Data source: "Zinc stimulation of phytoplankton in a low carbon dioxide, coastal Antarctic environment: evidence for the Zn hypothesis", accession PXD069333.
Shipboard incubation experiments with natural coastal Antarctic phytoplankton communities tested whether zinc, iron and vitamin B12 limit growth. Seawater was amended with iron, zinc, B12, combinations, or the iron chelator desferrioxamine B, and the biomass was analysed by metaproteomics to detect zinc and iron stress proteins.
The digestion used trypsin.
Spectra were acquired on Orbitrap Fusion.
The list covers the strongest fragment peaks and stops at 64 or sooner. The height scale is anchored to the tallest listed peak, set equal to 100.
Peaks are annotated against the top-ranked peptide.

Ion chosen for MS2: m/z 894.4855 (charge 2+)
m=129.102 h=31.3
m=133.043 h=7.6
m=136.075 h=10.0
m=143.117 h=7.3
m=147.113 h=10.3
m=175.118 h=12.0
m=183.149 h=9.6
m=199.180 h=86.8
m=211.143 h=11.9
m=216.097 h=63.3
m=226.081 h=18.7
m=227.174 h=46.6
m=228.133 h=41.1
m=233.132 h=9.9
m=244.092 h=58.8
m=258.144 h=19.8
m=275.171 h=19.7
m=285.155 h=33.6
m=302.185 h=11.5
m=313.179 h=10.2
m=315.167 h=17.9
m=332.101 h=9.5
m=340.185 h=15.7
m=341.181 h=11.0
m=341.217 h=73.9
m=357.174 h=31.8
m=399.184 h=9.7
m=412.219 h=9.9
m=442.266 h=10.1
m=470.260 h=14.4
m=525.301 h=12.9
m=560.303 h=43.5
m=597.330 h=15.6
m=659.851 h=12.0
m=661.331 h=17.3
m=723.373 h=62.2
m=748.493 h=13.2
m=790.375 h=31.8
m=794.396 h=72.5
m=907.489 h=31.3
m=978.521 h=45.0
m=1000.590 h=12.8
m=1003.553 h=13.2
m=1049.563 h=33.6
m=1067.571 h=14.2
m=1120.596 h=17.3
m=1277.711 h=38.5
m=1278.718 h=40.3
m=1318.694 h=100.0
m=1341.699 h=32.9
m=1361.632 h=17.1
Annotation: no assignments
Best hit: none found
Neutral mass: 1786.956 Da